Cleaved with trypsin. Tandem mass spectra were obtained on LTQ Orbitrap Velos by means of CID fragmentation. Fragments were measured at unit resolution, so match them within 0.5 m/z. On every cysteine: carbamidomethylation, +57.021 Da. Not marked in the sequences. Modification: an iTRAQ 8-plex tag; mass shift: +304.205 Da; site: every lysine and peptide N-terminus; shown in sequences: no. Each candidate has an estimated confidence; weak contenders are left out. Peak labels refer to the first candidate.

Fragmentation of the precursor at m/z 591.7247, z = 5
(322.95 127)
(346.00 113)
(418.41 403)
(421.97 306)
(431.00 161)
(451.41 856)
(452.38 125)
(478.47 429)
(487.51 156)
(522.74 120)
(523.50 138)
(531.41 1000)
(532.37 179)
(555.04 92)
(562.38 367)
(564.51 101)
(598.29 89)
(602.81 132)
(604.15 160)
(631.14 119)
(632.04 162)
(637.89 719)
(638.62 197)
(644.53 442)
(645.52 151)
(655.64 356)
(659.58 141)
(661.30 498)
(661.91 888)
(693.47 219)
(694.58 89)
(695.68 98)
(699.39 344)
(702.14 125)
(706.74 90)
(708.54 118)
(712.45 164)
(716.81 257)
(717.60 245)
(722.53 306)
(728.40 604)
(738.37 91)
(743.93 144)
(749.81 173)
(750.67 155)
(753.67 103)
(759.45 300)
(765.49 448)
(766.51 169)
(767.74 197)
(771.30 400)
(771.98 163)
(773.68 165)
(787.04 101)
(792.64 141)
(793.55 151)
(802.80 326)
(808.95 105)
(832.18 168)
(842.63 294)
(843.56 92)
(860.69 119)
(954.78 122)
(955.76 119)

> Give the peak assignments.
451.41: y1
708.54: y3
767.74: y10^2
832.18: y11^2
637.89: y13^3
699.39: y15^3
728.40: y16^3
771.30: y17^3
418.41: b1
531.41: b2
644.53: b3
773.68: b4
860.69: b5
954.78: b14^2
842.63: b5-18
452.38: y1 isotope
532.37: b2 isotope
645.52: b3 isotope
843.56: b5-18 isotope

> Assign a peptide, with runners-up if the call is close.
LLIESLATM(ox)ETDNRPELQEK
Probability: 99%

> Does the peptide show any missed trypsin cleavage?
None present.